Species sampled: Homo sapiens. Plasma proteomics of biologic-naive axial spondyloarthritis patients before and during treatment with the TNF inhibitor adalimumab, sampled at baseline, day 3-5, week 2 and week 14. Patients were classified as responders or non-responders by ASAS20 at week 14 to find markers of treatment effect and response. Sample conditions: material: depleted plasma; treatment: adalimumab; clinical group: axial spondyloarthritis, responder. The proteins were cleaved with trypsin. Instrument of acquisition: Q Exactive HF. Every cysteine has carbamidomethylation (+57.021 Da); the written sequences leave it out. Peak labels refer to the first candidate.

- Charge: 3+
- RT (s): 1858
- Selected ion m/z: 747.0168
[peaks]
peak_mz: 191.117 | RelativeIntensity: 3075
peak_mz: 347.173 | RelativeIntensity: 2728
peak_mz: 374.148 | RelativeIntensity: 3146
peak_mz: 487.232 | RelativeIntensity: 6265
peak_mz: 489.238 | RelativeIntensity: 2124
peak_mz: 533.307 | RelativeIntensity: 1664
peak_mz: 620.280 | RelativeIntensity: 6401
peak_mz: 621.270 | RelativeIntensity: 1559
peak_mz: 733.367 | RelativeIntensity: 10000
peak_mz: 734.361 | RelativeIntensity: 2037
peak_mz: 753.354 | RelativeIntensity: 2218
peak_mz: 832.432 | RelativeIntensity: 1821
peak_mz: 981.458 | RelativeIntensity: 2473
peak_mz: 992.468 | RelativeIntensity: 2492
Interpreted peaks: y4 489.238, y5 +M 620.280, y6 +I 733.367, y7 +V 832.432, y8 +C 992.468, y12 2+ 753.354, b3 +AFQ 347.173, b8-H2O 2+ 487.232, a2 191.117
Top candidate: AFQYHSKEQQCVIMAENR
How sure: 0.90
Modified residues: only the fixed ones | Molecular formula: C95H147N29O30S2 | Mass error: -1.1 ppm | Share of listed intensity explained: 77% | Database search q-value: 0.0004